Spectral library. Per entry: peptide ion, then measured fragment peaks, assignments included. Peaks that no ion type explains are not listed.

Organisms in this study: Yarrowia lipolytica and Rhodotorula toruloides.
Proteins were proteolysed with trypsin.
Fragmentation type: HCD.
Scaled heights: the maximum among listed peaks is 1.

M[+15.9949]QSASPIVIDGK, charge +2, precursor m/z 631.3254
(129.102, 0.19) y1-H2O+
(130.086, 0.09) y1-NH3+
(147.113, 0.18) y1+
(183.150, 0.08) PI-CO internal
(204.135, 0.36) y2+
(211.144, 0.09) PI internal
(212.103, 0.18) b2-CH4SO+
(259.075, 0.28) b2-NH3+
(276.102, 0.68) b2+
(310.214, 0.17) PIV internal
(319.163, 0.75) y3+
(345.123, 0.09) b3-H2O+
(363.136, 0.16) b3+
(371.231, 0.08) y7++
(416.163, 0.15) b4-H2O+
(432.247, 0.69) y4+
(434.174, 0.09) b4+
(531.317, 0.35) y5+
(622.317, 0.22) parent-H2O++
(741.454, 0.56) y7+
(828.489, 0.42) y8+
(899.520, 0.39) y9+
(968.549, 0.13) y10-H2O+
(986.557, 1.00) y10+
Confidence: almost certain, 99%

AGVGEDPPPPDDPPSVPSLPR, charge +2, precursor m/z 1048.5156
(272.173, 0.03) y2+
(396.185, 0.02) b5-H2O+
(414.198, 0.03) b5+
(425.166, 0.03) PPDD internal
(504.247, 0.03) PPPPD internal
(511.217, 0.04) b6-H2O+
(522.220, 0.06) PPPDD internal
(529.224, 0.04) b6+
(569.340, 0.14) y5+
(619.271, 0.28) PPPPDD internal
(687.356, 0.13) y13++
(723.322, 0.04) b8+
(735.878, 0.14) y14++
(784.407, 1.00) y15++
(841.924, 0.05) y16++
(949.544, 0.75) y9+
(1064.569, 0.06) y10+
(1147.489, 0.05) b12+
(1276.655, 0.06) y12+
(1373.701, 0.13) y13+
(1470.754, 0.15) y14+
(1567.809, 0.11) y15+
Confidence: almost certain, 99%

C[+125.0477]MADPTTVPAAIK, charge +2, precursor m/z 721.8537
(129.101, 0.11) y1-H2O+
(130.086, 0.03) y1-NH3+
(147.112, 0.09) y1+
(199.107, 0.03) PT internal
(201.068, 0.08) a1+
(240.133, 0.06) PAA internal
(318.110, 0.05) MAD internal
(332.108, 0.67) a2+
(353.218, 0.05) PAAI internal
(360.104, 0.43) b2+
(431.140, 0.18) b3+
(449.273, 0.14) y9++
(499.323, 0.46) y5+
(546.167, 0.20) b4+
(598.389, 0.05) y6+
(699.440, 0.10) y7+
(800.487, 0.08) y8+
(897.538, 1.00) y9+
(1012.563, 0.25) y10+
(1083.601, 0.34) y11+
Confidence: almost certain, 99%